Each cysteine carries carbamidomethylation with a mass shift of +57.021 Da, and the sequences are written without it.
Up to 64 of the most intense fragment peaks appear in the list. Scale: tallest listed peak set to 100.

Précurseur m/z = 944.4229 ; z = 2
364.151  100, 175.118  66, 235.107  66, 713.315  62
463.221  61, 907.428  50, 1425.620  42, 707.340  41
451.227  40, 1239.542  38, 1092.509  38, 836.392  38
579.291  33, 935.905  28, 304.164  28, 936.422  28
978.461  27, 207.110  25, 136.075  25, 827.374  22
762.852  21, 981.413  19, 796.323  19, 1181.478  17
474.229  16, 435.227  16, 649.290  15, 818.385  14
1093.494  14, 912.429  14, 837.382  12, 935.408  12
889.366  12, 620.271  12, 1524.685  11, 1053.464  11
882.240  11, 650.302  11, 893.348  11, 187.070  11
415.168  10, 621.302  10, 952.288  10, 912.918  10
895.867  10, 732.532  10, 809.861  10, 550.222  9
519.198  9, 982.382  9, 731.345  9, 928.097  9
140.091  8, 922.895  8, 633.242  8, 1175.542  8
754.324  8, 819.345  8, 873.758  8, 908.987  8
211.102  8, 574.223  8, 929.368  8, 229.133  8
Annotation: Y immonium (136.075), y1 (175.118), a2 (207.110), b2 (235.107), y2 (304.164), b3 (364.151), a4 (435.227), y3 (451.227), b4 (463.221), WM(ox)NA internal (519.198), y4 (579.291), y10^2+ (620.271), a5 (621.302), b5 (649.290), y5 (707.340), y11^2+ (713.315), y12-NH3^2+ (754.324), y12^2+ (762.852), b6 (796.323), y6-H2O (818.385), y13^2+ (827.374), y6 (836.392), b7-NH3 (893.348), y7 (907.428), precursor-H2O^2+ (935.408), precursor-NH3^2+ (935.905), y8 (978.461), b8 (981.413), y9 (1092.509), y10-CH4SO (1175.542), b10 (1181.478), y10 (1239.542), y11 (1425.620), y12 (1524.685)
Rank 1: AYEVWM(ox)NAAEQQFER [0.99]
Modified residues: oxidation on M6
Chemical formula: C83H118N22O27S
Monoisotopic mass: 1886.8257 Da
Error: +2.9 ppm
Backbone bonds with an ion: 13 of 14
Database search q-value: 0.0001
Neutral mass: 1886.831 Da
Residues whose order the peaks leave open: A1-Y2

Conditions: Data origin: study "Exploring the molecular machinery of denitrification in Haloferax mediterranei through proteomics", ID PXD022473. The material is from Haloferax mediterranei ATCC 33500. The sample: strain: R-4 (ATCC 33500); material: membrane fraction (detergent micelles); genotype: wild type; treatment: anaerobic with 50 mM nitrate (denitrifying); time: 6 days anaerobic incubation; medium: 20% salt water with 0.5% yeast extract; extract: Triton X-100 solubilised membrane proteins; method: reversed-phase peptide LC, positive ESI QTOF, Auto MS/MS. The digest was prepared with trypsin. The experiment used CID for fragmentation.